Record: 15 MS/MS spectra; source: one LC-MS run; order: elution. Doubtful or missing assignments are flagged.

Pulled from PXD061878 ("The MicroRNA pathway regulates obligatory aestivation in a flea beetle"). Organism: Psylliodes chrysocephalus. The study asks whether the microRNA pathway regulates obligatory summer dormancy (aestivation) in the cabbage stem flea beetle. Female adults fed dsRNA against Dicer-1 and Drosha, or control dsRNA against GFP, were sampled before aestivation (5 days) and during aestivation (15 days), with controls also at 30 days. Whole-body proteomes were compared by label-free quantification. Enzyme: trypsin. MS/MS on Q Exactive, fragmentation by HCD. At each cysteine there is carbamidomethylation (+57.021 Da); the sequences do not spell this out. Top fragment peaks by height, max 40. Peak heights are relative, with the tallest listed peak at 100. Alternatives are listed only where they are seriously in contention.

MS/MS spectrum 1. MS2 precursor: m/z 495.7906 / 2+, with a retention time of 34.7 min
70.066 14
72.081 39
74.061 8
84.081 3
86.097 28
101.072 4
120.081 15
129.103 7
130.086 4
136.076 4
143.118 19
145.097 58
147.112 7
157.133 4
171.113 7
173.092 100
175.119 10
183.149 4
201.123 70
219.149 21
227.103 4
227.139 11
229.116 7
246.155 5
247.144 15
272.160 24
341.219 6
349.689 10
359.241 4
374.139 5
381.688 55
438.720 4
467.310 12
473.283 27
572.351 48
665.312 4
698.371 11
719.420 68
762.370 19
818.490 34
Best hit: TAVFVNIAR
Certainty: 99%
Fragment ions: 173.092 is b2; 719.420 is y6; 145.097 is a2; 572.351 is y5; 72.081 is immonium V; 818.490 is y7; 86.097 is immonium L/I; 473.283 is y4; 272.160 is b3; 219.149 is VF-CO internal; 143.118 is AV-CO internal; 247.144 is VF internal; 120.081 is immonium F; 175.119 is y1; 74.061 is a1; 171.113 is AV internal; 246.155 is y2; 359.241 is y3

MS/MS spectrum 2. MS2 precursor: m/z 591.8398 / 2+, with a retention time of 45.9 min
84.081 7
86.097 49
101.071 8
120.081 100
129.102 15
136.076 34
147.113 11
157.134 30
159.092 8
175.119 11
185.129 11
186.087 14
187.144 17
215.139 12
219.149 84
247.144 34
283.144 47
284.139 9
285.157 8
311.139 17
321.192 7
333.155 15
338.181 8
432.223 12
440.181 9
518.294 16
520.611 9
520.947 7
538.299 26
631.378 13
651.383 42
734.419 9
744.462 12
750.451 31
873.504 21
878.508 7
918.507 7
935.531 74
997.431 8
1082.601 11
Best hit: VFGQVLTVYR via the M+1 peak
Certainty: 99%
Fragment ions: 120.081 is immonium F; 219.149 is a2; 935.531 is y8; 86.097 is immonium L/I; 651.383 is y5; 136.076 is immonium Y; 247.144 is b2; 750.451 is y6; 538.299 is y4; 187.144 is LT-CO internal; 333.155 is FGQ internal; 186.087 is GQ internal; 432.223 is b4; 215.139 is LT internal; 175.119 is y1; 1082.601 is y9; 101.071 is immonium Q; 285.157 is GQV internal; 338.181 is y2; 878.508 is y7; 918.507 is y8-NH3

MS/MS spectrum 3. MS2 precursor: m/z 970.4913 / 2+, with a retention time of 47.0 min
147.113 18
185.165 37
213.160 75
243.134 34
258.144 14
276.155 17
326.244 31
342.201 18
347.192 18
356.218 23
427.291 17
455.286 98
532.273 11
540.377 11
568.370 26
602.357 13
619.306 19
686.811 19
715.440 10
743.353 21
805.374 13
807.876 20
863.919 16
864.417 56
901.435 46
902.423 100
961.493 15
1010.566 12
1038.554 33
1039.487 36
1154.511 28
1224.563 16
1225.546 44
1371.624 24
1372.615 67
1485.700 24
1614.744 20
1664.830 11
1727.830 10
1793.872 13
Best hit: LVIEIFADHPGQ[+0.9840]SGGAAEK
Certainty: 98%
Fragment ions: 902.423 is y10; 455.286 is b4; 213.160 is b2; 1372.615 is y14; 864.417 is y17^2+; 1225.546 is y13; 185.165 is a2; 1039.487 is y11; 243.134 is IE internal; 1038.554 is b9; 326.244 is b3; 1154.511 is y12; 568.370 is b5; 1485.700 is y15; 356.218 is IEI internal; 743.353 is y15^2+; 1614.744 is y16; 807.876 is y16^2+; 686.811 is y14^2+; 619.306 is y7; 342.201 is VIE internal; 147.113 is y1; 347.192 is y3; 276.155 is y2; 427.291 is a4; 961.493 is precursor-H2O^2+; 258.144 is y2-H2O; 805.374 is y9; 1793.872 is b18; 1010.566 is a9; 1664.830 is b17; 540.377 is a5; 532.273 is y6; 1727.830 is y17; 715.440 is b6

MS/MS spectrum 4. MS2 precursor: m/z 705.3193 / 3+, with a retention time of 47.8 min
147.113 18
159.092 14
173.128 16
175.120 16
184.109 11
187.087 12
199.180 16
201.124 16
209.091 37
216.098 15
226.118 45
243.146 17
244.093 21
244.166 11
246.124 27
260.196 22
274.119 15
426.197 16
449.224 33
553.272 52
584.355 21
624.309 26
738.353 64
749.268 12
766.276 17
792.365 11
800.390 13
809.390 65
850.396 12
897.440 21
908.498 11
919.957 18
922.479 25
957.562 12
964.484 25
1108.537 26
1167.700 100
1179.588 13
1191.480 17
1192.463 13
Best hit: NEGGFTCPAAGEIANAGSFSR via the M+1 peak
Certainty: 99%
Fragment ions: 809.390 is y8; 738.353 is y7; 553.272 is y5; 1108.537 is y11; 624.309 is y6; 922.479 is y9; 244.093 is b2; 766.276 is b7; 1191.480 is b12; 426.197 is PAAGE internal; 175.120 is y1; 216.098 is a2; 792.365 is y8-NH3

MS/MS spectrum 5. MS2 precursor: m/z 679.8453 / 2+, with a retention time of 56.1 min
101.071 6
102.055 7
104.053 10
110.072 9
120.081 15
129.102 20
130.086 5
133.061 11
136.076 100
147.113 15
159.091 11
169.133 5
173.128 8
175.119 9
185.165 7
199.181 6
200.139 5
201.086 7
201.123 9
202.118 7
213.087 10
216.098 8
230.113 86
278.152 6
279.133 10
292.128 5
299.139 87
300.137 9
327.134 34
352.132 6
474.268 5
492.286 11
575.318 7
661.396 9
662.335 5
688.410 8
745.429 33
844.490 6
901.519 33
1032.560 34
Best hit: YYMGVGPVTMIK
Certainty: 60%
Not ruled out: YYMGVGPVTLMK (prob. 30%)
The evidence is split between these peptides.
Fragment ions, assuming the first: 136.076 is immonium Y; 299.139 is a2; 1032.560 is y10; 327.134 is b2; 745.429 is y7; 901.519 is y9; 129.102 is y1-H2O; 147.113 is y1; 492.286 is y4; 104.053 is immonium M; 201.123 is VT internal; 688.410 is y6; 173.128 is VT-CO internal; 352.132 is YMG internal; 844.490 is y8; 130.086 is y1-NH3

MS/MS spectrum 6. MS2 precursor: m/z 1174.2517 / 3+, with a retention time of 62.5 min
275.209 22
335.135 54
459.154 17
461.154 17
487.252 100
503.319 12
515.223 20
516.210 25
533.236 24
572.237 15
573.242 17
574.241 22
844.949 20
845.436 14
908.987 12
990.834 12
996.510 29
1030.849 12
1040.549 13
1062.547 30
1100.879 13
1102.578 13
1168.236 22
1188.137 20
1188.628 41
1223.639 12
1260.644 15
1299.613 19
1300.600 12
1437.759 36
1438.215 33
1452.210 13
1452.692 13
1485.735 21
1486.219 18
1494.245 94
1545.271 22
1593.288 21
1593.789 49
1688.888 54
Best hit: YGNPTPENSDLEVTWKPVEANSVNFLDIDKK via the M+1 peak
Certainty: 55%
Not ruled out: anything else (prob. 45%)
Fragment ions: 1494.245 is y26^2+; 335.135 is b3; 1688.888 is y15; 1062.547 is y28^3+; 516.210 is b5-NH3; 533.236 is b5; 275.209 is y2; 1168.236 is precursor-NH3^3+; 1485.735 is y26-NH3^2+; 515.223 is b5-H2O; 844.949 is y15^2+; 503.319 is y4; 908.987 is y16^2+

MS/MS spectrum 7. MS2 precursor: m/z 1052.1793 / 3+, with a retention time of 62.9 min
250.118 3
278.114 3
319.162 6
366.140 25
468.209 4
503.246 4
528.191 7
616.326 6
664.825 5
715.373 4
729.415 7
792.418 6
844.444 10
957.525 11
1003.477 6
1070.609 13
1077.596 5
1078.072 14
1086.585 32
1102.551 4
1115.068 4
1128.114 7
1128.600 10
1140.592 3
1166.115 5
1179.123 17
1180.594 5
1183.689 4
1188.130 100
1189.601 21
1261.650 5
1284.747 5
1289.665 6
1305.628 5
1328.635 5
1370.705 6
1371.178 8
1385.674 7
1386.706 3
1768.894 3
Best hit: NYVSVIDSLHQQAEALGPEVSNSPEVSQR via the M+1 peak
Certainty: 25%
Not ruled out: NYVSVIDSLHQ[+0.9840]QAEALGPEVSNSPEVSQR (prob. 15%); NYVSVIDSLHQQ[+0.9840]AEALGPEVSNSPEVSQR (prob. 15%); anything else (prob. 45%)
Fragment ions, assuming the first: 1385.674 is y13; 1003.477 is y9; 1328.635 is y12; 664.825 is y12^2+; 1102.551 is y10; 715.373 is y6; 250.118 is a2; 1768.894 is b16; 278.114 is b2

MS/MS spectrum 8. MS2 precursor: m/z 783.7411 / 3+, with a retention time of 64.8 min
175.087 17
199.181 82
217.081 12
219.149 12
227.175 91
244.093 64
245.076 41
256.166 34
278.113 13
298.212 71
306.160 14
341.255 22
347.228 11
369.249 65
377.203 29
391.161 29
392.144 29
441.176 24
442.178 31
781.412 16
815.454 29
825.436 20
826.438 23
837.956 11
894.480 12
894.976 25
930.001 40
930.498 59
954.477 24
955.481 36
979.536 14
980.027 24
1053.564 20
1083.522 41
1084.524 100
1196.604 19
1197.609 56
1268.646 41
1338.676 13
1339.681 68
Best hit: DQFVANLDVQQ[+0.9840]FKPEEITVK
Certainty: 45%
Not ruled out: DQFVANLDVQ[+0.9840]QFKPEEITVK (prob. 40%); anything else (prob. 15%)
The site of the modification is ambiguous.
Fragment ions, assuming the first: 244.093 is b2; 930.498 is y16^2+; 815.454 is y7; 391.161 is b3; 894.976 is y15^2+; 980.027 is y17^2+; 1053.564 is y18^2+; 781.412 is y13^2+; 347.228 is y3; 837.956 is y14^2+

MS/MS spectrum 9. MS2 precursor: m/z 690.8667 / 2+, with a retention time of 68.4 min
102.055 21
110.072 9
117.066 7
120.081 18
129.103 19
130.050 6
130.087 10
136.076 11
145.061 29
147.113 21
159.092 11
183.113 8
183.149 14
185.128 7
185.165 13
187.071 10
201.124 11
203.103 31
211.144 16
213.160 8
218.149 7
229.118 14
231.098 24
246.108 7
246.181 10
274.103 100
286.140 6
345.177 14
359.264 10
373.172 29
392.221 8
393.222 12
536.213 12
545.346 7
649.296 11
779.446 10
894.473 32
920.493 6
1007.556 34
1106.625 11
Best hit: SGEVIDSFWIVK via the M+1 peak
Certainty: 99%
Fragment ions: 274.103 is b3; 1007.556 is y8; 894.473 is y7; 373.172 is b4; 145.061 is b2; 147.113 is y1; 102.055 is immonium E; 129.103 is y1-H2O; 120.081 is immonium F; 345.177 is a4; 229.118 is EV internal; 185.165 is VI-CO internal; 536.213 is DSFW internal; 159.092 is immonium W; 201.124 is EV-CO internal; 1106.625 is y9; 779.446 is y6; 187.071 is GE internal; 246.181 is y2; 130.087 is y1-NH3; 359.264 is y3; 213.160 is VI internal; 545.346 is y4; 117.066 is a2; 246.108 is a3; 286.140 is GEV internal

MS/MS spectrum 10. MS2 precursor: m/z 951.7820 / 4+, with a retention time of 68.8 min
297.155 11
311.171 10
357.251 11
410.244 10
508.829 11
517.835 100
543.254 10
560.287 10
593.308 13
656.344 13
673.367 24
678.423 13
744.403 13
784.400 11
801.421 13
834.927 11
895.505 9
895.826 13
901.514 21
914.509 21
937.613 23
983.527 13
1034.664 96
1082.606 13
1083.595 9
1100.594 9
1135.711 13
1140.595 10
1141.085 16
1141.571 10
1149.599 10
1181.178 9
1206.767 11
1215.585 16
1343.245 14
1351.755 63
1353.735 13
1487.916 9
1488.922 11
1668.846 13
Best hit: VFAQNIAGISVPSSASNSVEIKDPLAATPPEIIKPLK via the M+2 peak
Certainty: 90%
Fragment ions: 517.835 is y9^2+; 1034.664 is y9; 1351.755 is y26^2+; 673.367 is b6; 937.613 is y8; 901.514 is y26^3+; 914.509 is b9; 1343.245 is y26-NH3^2+; 1082.606 is b11-H2O; 656.344 is b6-NH3; 1135.711 is y10; 678.423 is PPEIIK internal; 744.403 is b7; 1353.735 is b14-H2O; 983.527 is b10-H2O; 801.421 is b8; 508.829 is y9-H2O^2+; 357.251 is y3; 1206.767 is y11; 1488.922 is y14 13C; 784.400 is b8-NH3; 560.287 is b5; 543.254 is b5-NH3; 1149.599 is b23-NH3^2+; 1083.595 is b11-NH3; 1487.916 is y14; 1100.594 is b11

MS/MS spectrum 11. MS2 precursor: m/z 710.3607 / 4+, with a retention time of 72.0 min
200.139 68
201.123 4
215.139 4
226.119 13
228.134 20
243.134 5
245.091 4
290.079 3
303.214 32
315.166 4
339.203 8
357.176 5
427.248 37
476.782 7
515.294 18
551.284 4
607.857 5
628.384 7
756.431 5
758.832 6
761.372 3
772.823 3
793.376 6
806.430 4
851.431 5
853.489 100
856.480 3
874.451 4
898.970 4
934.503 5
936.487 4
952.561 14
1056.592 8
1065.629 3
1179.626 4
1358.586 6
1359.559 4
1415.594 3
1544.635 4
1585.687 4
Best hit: NIECAIIDHAFEN[+0.9840]GWIVPQIPDKR via the M+2 peak
Certainty: 85%
Not ruled out: anything else (prob. 15%)
Fragment ions: 853.489 is y7; 200.139 is a2; 427.248 is y7^2+; 303.214 is y2; 228.134 is b2; 515.294 is y4; 952.561 is y8; 226.119 is PQ internal; 339.203 is PQI internal; 628.384 is y5; 476.782 is y8^2+; 357.176 is b3; 756.431 is y6; 243.134 is IE internal; 551.284 is PQIPD internal; 1585.687 is b14; 215.139 is IE-CO internal; 290.079 is EC internal

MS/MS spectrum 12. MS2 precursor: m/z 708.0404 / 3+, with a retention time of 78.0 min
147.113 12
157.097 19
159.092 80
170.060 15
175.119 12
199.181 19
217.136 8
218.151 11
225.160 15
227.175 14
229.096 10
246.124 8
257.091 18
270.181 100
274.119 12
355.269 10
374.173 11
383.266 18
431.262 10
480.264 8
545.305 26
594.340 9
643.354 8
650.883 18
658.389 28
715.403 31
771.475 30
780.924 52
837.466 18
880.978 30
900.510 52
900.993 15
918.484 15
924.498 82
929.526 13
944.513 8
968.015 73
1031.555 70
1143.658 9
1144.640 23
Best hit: WSSSLMELLRPTFPGMLR via the M+1 peak
Certainty: 99%
Fragment ions: 924.498 is y16^2+; 159.092 is immonium W; 968.015 is y17^2+; 780.924 is y13^2+; 715.403 is y12^2+; 880.978 is y15^2+; 199.181 is LL-CO internal; 650.883 is y11^2+; 837.466 is y14^2+; 918.484 is y8; 227.175 is LL internal; 274.119 is b2; 175.119 is y1; 374.173 is LME internal; 594.340 is y10^2+; 246.124 is a2

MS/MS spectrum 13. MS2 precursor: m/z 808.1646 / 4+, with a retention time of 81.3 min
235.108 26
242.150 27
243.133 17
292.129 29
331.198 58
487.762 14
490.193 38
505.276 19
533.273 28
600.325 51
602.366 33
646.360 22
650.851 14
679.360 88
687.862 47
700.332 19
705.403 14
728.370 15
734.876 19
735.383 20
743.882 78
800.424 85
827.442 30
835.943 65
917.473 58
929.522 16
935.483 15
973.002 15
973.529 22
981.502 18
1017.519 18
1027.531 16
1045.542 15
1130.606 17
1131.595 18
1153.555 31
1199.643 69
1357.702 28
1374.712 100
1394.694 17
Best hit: AYGAGLLSSFGELQYALEGTPEIRPFEPSK via the M+2 peak
Certainty: 99%
Fragment ions: 679.360 is y12^2+; 800.424 is y14^2+; 743.882 is y13^2+; 1199.643 is y10; 835.943 is y15^2+; 331.198 is y3; 917.473 is y16^2+; 600.325 is y10^2+; 1153.555 is b12; 292.129 is b3; 533.273 is b6; 1357.702 is y12; 242.150 is LQ internal; 235.108 is b2; 646.360 is b7; 735.383 is y19^3+; 505.276 is a6; 734.876 is y13-H2O^2+; 981.502 is y17^2+; 1394.694 is b14; 243.133 is EL internal; 650.851 is y11^2+

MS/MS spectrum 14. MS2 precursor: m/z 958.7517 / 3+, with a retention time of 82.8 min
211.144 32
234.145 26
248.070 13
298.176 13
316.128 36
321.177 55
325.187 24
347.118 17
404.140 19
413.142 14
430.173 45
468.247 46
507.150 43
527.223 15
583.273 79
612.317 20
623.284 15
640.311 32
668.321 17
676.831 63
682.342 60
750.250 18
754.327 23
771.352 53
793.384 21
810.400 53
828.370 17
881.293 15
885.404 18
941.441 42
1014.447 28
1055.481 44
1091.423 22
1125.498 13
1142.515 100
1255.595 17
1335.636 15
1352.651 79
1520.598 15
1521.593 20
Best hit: WENPLMGWCSSGDPLSNMQVDFSSK via the M+2 peak
Certainty: 99%
Fragment ions: 1142.515 is y10; 583.273 is y5; 1352.651 is y12; 676.831 is y12^2+; 682.342 is y6; 321.177 is y3; 810.400 is y7; 771.352 is b6; 468.247 is y4; 430.173 is b3; 1055.481 is y9; 941.441 is y8; 316.128 is b2; 211.144 is PL internal; 640.311 is b5; 1014.447 is b8; 234.145 is y2; 325.187 is NPL internal; 754.327 is b6-NH3; 612.317 is a5; 1521.593 is b13 13C; 404.140 is GWC internal; 1255.595 is y11; 347.118 is WC internal; 828.370 is b7; 668.321 is y12-NH3^2+; 1520.598 is b13; 1335.636 is y12-NH3; 623.284 is b5-NH3; 527.223 is b4; 413.142 is b3-NH3; 248.070 is CS internal; 1125.498 is y10-NH3; 298.176 is PLS internal

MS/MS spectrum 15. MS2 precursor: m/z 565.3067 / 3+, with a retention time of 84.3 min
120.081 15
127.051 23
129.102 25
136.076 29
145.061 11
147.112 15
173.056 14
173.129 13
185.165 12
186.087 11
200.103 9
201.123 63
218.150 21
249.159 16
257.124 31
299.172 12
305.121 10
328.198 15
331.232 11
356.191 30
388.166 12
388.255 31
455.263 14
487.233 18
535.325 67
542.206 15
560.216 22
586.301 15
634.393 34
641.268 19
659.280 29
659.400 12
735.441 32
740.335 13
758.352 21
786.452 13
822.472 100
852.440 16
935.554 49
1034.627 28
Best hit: GDMGGAAVVLSTVFGLAK via the M+1 peak
Certainty: 99%
Fragment ions: 822.472 is y8; 535.325 is y5; 201.123 is y2-NH3; 935.554 is y9; 634.393 is y6; 735.441 is y7; 388.255 is y4; 257.124 is GGAA internal; 659.280 is b8; 1034.627 is y10; 129.102 is y1-H2O; 560.216 is b7; 758.352 is b9; 218.150 is y2; 641.268 is b8-H2O; 120.081 is immonium F; 542.206 is b7-H2O; 147.112 is y1; 173.056 is b2; 740.335 is b9-H2O; 299.172 is GAAV internal; 186.087 is GGA internal; 145.061 is a2; 331.232 is y3; 200.103 is GAA internal